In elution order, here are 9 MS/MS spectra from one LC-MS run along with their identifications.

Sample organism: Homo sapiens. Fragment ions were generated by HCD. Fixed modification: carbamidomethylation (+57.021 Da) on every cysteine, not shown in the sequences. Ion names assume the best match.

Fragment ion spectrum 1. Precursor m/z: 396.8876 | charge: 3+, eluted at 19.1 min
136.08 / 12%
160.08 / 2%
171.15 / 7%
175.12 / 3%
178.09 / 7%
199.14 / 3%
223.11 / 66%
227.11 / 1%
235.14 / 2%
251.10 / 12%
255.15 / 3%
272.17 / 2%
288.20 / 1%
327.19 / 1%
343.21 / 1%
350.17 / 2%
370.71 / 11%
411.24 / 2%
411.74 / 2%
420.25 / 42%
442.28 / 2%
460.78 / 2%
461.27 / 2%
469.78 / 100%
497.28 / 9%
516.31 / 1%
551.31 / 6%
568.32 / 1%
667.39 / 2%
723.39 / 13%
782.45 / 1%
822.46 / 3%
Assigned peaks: 175.12 -> y(1) +R, 272.17 -> y(2) +P, 497.28 -> y(4) +PQ, 327.19 -> y(5)²⁺ +R, 370.71 -> y(6)²⁺ +S, 420.25 -> y(7)²⁺ +V, 469.78 -> y(8)²⁺ +V, 551.31 -> y(9)²⁺ +Y, 251.10 -> b(2) +SY, 350.17 -> b(3) +V, 255.15 -> y(2)-NH3, 723.39 -> y(6)-NH3, 822.46 -> y(7)-NH3, 411.24 -> y(7)-H2O²⁺, 460.78 -> y(8)-H2O²⁺, 223.11 -> a(2), 171.15 -> internal VV-CO, 199.14 -> internal VV, 343.21 -> internal VSR, 442.28 -> internal VVSR, 136.08 -> Imm-Y, 411.74 -> y(7)-H2O²⁺ 13C
Assignment: SYVVSRPQPR
Conf.: 99%

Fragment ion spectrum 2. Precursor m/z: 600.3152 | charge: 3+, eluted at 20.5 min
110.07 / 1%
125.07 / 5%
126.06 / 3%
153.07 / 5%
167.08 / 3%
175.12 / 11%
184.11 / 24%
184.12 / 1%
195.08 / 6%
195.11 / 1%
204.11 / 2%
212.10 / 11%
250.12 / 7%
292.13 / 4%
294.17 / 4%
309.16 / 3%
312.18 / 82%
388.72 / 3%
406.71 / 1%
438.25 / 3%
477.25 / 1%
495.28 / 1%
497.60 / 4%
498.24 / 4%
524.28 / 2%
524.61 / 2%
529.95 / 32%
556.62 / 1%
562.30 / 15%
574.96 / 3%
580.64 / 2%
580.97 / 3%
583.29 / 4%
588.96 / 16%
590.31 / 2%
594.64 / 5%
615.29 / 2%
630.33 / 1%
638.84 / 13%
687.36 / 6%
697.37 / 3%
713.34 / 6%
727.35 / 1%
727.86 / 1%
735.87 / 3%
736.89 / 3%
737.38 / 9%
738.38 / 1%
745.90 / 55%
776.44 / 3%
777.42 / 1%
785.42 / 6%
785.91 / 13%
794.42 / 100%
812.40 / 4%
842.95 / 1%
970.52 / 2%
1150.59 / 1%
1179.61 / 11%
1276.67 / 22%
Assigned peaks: 175.12 -> y(1) +R, 312.18 -> y(2) +H, 498.24 -> y(4) +AD, 713.34 -> y(6) +NT, 812.40 -> y(7) +V, 406.71 -> y(7)²⁺, 1150.59 -> y(10) +PLQ, 697.37 -> y(12)²⁺ +SR, 745.90 -> y(13)²⁺ +P, 497.60 -> y(13)³⁺, 794.42 -> y(14)²⁺ +P, 529.95 -> y(14)³⁺, 842.95 -> y(15)²⁺ +P, 562.30 -> y(15)³⁺, 212.10 -> b(2) +NP, 309.16 -> b(3) +P, 294.17 -> y(2)-H2O, 736.89 -> y(13)-H2O²⁺, 737.38 -> y(13)-NH3²⁺, 785.42 -> y(14)-H2O²⁺, 785.91 -> y(14)-NH3²⁺, 195.08 -> b(2)-NH3, 292.13 -> b(3)-NH3, 970.52 -> b(9)-NH3, 735.87 -> b(14)-NH3²⁺, 184.11 -> a(2), 594.64 -> p-NH3³⁺, 195.11 -> internal PP, 110.07 -> Imm-H
Assignment: NPPPSRPLQVNTADHR
Conf.: 99%

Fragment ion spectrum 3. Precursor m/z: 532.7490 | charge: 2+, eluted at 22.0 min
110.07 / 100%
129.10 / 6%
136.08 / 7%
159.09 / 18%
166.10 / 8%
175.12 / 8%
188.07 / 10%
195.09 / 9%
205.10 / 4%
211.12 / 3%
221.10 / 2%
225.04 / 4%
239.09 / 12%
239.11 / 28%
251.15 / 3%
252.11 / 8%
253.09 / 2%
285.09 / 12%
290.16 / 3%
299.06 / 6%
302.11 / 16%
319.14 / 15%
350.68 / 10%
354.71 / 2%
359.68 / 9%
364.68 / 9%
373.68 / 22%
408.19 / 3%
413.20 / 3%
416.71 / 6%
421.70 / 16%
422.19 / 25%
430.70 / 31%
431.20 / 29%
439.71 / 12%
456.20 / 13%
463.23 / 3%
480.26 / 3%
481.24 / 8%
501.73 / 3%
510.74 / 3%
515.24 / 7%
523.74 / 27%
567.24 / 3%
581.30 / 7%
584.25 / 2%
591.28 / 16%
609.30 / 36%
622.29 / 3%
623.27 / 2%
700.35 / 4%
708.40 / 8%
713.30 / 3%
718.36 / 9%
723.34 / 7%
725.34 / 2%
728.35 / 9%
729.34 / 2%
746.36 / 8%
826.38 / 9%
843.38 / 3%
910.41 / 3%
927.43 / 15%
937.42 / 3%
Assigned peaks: 205.10 -> y(1) +W, 319.14 -> y(2) +N, 456.20 -> y(3) +H, 584.25 -> y(4) +Q, 713.30 -> y(5) +E, 826.38 -> y(6) +L, 927.43 -> y(7) +T, 239.11 -> b(2) +HT, 481.24 -> b(4) +LE, 609.30 -> b(5) +Q, 746.36 -> b(6) +H, 373.68 -> b(6)²⁺, 430.70 -> b(7)²⁺ +N, 302.11 -> y(2)-NH3, 567.24 -> y(4)-NH3, 910.41 -> y(7)-NH3, 221.10 -> b(2)-H2O, 463.23 -> b(4)-H2O, 591.28 -> b(5)-H2O, 728.35 -> b(6)-H2O, 729.34 -> b(6)-NH3, 364.68 -> b(6)-H2O²⁺, 843.38 -> b(7)-NH3, 421.70 -> b(7)-H2O²⁺, 422.19 -> b(7)-NH3²⁺, 211.12 -> a(2), 581.30 -> a(5), 718.36 -> a(6), 523.74 -> p-H2O²⁺, 252.11 -> internal HN, 110.07 -> Imm-H, 159.09 -> Imm-W
Assignment: HTLEQHNW
Conf.: 99%

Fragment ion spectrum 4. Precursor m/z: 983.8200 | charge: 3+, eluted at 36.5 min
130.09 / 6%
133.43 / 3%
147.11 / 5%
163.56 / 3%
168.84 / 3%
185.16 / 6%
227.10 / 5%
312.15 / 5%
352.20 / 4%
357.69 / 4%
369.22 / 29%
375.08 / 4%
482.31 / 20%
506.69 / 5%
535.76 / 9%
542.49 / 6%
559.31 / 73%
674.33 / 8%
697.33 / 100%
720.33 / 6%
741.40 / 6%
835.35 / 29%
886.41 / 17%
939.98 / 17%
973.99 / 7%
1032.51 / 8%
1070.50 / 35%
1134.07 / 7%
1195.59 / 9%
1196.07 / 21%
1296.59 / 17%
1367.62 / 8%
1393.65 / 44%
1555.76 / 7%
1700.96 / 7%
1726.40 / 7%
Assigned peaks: 147.11 -> y(1) +K, 559.31 -> y(5), 674.33 -> y(6) +D, 886.41 -> y(8) +PD, 1070.50 -> y(10) +PS, 535.76 -> y(10)²⁺, 1296.59 -> y(12) +PE, 1393.65 -> y(13) +P, 697.33 -> y(13)²⁺, 1032.51 -> b(17)²⁺, 1196.07 -> b(20)²⁺ +PDD, 130.09 -> y(1)-NH3, 227.10 -> internal PE
Assignment: LQEEKERKLECLPPEPSPDDPESVK
Conf.: 90%

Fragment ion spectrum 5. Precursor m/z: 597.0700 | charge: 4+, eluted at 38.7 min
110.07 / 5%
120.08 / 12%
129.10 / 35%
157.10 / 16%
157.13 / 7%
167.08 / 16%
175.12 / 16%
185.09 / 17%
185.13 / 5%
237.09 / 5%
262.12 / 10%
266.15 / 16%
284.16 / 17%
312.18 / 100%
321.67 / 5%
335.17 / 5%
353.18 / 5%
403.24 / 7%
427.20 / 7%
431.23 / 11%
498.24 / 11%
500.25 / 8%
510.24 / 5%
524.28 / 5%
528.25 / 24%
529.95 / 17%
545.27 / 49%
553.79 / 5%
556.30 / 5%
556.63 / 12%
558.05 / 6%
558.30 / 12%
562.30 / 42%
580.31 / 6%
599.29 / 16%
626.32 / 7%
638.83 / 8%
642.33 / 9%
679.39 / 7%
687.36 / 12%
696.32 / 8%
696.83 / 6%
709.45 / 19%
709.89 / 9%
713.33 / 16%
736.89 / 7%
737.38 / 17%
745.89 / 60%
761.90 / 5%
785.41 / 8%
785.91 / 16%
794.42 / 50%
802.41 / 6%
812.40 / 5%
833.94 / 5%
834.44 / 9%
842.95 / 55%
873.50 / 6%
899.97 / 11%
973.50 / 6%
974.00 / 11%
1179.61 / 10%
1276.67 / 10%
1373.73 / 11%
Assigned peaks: 175.12 -> y(1) +R, 312.18 -> y(2) +H, 427.20 -> y(3) +D, 498.24 -> y(4) +A, 599.29 -> y(5) +T, 713.33 -> y(6) +N, 812.40 -> y(7) +V, 745.89 -> y(13)²⁺, 794.42 -> y(14)²⁺ +P, 529.95 -> y(14)³⁺, 842.95 -> y(15)²⁺ +P, 562.30 -> y(15)³⁺, 899.97 -> y(16)²⁺ +N, 973.50 -> y(17)²⁺ +F, 558.05 -> y(20)⁴⁺ +PSV, 157.10 -> b(2) +GV, 736.89 -> y(13)-H2O²⁺, 737.38 -> y(13)-NH3²⁺, 785.41 -> y(14)-H2O²⁺, 785.91 -> y(14)-NH3²⁺, 833.94 -> y(15)-H2O²⁺, 834.44 -> y(15)-NH3²⁺, 129.10 -> a(2), 167.08 -> internal PS-H2O, 185.09 -> internal PS, 262.12 -> internal FN, 266.15 -> internal VPS-H2O, 284.16 -> internal VPS, 431.23 -> internal PSVF, 545.27 -> internal PSVFN, 642.33 -> internal PSVFNP, 679.39 -> internal PSRPLQ, 110.07 -> Imm-H, 120.08 -> Imm-F, 558.30 -> y(20)⁴⁺ 13C, 974.00 -> y(17)²⁺ 13C
Assignment: GVPSVFNPPPSRPLQVNTADHR
Conf.: 99%

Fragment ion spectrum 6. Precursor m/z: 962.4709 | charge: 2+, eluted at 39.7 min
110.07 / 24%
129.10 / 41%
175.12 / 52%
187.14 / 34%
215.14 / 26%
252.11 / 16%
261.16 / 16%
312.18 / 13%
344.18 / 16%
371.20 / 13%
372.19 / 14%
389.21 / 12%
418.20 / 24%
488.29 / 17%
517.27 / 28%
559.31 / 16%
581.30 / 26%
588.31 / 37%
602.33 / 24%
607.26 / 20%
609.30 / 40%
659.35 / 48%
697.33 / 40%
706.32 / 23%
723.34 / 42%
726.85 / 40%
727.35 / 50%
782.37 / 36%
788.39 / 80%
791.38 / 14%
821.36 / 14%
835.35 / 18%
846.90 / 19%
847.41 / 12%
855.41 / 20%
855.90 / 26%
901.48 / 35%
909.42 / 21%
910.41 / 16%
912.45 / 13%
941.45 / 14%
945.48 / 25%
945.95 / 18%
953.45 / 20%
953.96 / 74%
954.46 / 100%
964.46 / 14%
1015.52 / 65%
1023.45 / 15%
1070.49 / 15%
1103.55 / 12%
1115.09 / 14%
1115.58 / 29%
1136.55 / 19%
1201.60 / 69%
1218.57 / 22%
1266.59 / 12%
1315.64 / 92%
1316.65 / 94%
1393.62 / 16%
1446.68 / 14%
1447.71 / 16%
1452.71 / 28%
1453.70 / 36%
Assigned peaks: 175.12 -> y(1) +R, 418.20 -> y(3) +QD, 517.27 -> y(4) +V, 588.31 -> y(5) +A, 659.35 -> y(6) +A, 788.39 -> y(7) +E, 901.48 -> y(8) +I, 1015.52 -> y(9) +N, 1201.60 -> y(10) +W, 1315.64 -> y(11) +N, 1452.71 -> y(12) +H, 726.85 -> y(12)²⁺, 855.41 -> y(14)²⁺ +EQ, 215.14 -> b(2) +TL, 344.18 -> b(3) +E, 609.30 -> b(5) +QH, 723.34 -> b(6) +N, 909.42 -> b(7) +W, 1136.55 -> b(9) +NI, 782.37 -> y(13)-NH3²⁺, 846.90 -> y(14)-NH3²⁺, 187.14 -> a(2), 581.30 -> a(5), 953.96 -> p-NH3²⁺, 252.11 -> internal HN, 110.07 -> Imm-H, 727.35 -> y(12)²⁺ 13C, 954.46 -> p-NH3²⁺ 13C, 1316.65 -> y(11) 13C
Assignment: TLEQHNWNIEAAVQDR
Conf.: 99%

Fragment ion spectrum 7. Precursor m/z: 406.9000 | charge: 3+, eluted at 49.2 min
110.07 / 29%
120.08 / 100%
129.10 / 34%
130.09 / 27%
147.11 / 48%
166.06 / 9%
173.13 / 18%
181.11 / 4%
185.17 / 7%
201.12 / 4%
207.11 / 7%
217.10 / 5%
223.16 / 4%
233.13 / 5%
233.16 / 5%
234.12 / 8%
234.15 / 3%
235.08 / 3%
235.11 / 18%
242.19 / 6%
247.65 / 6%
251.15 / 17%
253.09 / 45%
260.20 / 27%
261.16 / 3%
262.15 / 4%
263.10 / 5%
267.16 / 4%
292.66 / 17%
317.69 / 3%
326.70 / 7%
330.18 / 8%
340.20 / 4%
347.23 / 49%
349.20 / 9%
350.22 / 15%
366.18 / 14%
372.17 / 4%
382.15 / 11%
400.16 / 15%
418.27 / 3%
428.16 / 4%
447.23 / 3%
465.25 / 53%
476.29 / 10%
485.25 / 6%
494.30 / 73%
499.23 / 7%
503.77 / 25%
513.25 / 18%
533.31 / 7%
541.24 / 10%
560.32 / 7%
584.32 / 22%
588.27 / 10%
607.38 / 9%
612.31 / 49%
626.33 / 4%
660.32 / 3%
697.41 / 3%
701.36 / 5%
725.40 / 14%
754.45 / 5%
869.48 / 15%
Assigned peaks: 147.11 -> y(1) +K, 260.20 -> y(2) +L, 347.23 -> y(3) +S, 494.30 -> y(4) +F, 247.65 -> y(4)²⁺, 607.38 -> y(5) +L, 754.45 -> y(6) +F, 869.48 -> y(7) +D, 503.77 -> y(8)²⁺ +H, 560.32 -> y(9)²⁺ +I, 350.22 -> b(3) +VIH, 465.25 -> b(4) +D, 233.13 -> b(4)²⁺, 612.31 -> b(5) +F, 725.40 -> b(6) +L, 129.10 -> y(1)-H2O, 130.09 -> y(1)-NH3, 242.19 -> y(2)-H2O, 476.29 -> y(4)-H2O, 447.23 -> b(4)-H2O, 185.17 -> a(2), 584.32 -> a(5), 697.41 -> a(6), 173.13 -> internal SL-CO, 201.12 -> internal SL, 207.11 -> internal FS-CO, 217.10 -> internal FS-H2O, 223.16 -> internal IH-CO, 233.16 -> internal FL-CO, 235.11 -> internal FS, 251.15 -> internal IH, 253.09 -> internal HD, 261.16 -> internal FL, 263.10 -> internal DF, 366.18 -> internal IHD, 400.16 -> internal HDF, 513.25 -> internal IHDF, 110.07 -> Imm-H, 120.08 -> Imm-F
Assignment: VIHDFLFSLK
Conf.: 99%

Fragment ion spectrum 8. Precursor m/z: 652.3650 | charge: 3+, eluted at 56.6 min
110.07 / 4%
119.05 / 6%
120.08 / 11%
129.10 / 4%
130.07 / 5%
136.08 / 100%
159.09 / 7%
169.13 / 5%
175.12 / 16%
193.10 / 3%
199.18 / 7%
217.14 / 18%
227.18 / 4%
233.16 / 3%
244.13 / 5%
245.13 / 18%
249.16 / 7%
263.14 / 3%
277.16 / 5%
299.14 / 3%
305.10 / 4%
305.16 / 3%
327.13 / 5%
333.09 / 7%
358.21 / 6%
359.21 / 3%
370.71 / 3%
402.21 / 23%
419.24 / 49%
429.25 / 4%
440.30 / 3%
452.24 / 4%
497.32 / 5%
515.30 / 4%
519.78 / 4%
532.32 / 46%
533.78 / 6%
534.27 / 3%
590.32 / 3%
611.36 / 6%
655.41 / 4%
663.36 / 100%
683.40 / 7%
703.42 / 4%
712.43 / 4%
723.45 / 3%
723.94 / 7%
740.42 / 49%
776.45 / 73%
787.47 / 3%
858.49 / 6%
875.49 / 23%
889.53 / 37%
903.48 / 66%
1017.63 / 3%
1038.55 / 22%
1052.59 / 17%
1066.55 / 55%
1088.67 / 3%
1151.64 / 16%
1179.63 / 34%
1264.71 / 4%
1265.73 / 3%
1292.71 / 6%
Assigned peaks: 175.12 -> y(1) +R, 419.24 -> y(3) +PF, 532.32 -> y(4) +L, 663.36 -> y(5) +M, 776.45 -> y(6) +I, 889.53 -> y(7) +L, 1052.59 -> y(8) +Y, 440.30 -> b(4), 497.32 -> b(5) +G, 249.16 -> b(5)²⁺, 683.40 -> b(6) +W, 740.42 -> b(7) +G, 370.71 -> b(7)²⁺, 903.48 -> b(8) +Y, 452.24 -> b(8)²⁺, 1066.55 -> b(9) +Y, 533.78 -> b(9)²⁺, 1179.63 -> b(10) +L, 590.32 -> b(10)²⁺, 1292.71 -> b(11) +I, 305.16 -> y(2)-NH3, 402.21 -> y(3)-NH3, 515.30 -> y(4)-NH3, 655.41 -> a(6), 712.43 -> a(7), 875.49 -> a(8), 1038.55 -> a(9), 1151.64 -> a(10), 1264.71 -> a(11), 199.18 -> internal LL-CO, 217.14 -> internal IM-CO, 227.18 -> internal LL, 245.13 -> internal IM, 277.16 -> internal YL, 358.21 -> internal LIM, 120.08 -> Imm-F, 136.08 -> Imm-Y, 159.09 -> Imm-W
Assignment: RGLLGWGYYLIMLPFR
Conf.: 99%

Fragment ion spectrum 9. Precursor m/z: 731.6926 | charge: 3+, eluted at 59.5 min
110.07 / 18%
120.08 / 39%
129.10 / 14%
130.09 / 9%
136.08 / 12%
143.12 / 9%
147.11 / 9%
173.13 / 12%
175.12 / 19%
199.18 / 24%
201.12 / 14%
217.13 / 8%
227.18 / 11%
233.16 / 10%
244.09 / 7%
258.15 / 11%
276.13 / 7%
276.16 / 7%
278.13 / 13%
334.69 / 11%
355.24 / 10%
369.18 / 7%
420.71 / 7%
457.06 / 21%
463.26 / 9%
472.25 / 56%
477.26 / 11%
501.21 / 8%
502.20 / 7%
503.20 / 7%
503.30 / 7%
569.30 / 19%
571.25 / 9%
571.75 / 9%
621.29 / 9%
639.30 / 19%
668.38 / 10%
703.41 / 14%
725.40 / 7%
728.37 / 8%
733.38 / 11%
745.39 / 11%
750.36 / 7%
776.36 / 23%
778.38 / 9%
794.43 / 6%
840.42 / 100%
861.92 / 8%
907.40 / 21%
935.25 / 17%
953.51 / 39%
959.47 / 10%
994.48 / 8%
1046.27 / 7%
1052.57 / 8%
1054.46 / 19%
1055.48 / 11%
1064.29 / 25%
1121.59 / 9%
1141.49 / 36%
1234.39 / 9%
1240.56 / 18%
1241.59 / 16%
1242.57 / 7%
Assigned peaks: 147.11 -> y(1) +K, 276.16 -> y(2) +E, 639.30 -> y(5) +SFE, 776.36 -> y(6) +H, 907.40 -> y(7) +M, 1054.46 -> y(8) +F, 1141.49 -> y(9) +S, 571.25 -> y(9)²⁺, 1240.56 -> y(10) +V, 472.25 -> b(4), 569.30 -> b(5) +P, 668.38 -> b(6) +V, 334.69 -> b(6)²⁺, 725.40 -> b(7) +G, 840.42 -> b(8) +D, 420.71 -> b(8)²⁺, 953.51 -> b(9) +I, 477.26 -> b(9)²⁺, 1052.57 -> b(10) +V, 959.47 -> b(17)²⁺, 129.10 -> y(1)-H2O, 130.09 -> y(1)-NH3, 258.15 -> y(2)-H2O, 621.29 -> y(5)-H2O, 120.08 -> b(2)-NH3²⁺, 1121.59 -> b(11)-H2O, 173.13 -> internal VT-CO, 201.12 -> internal VT, 369.18 -> internal DPVG, 501.21 -> internal HSFE, 503.20 -> internal SFMH, 110.07 -> Imm-H, 571.75 -> y(9)²⁺ 13C
Assignment: RVTDPVGDIVSFMHSFEEK
Conf.: 99%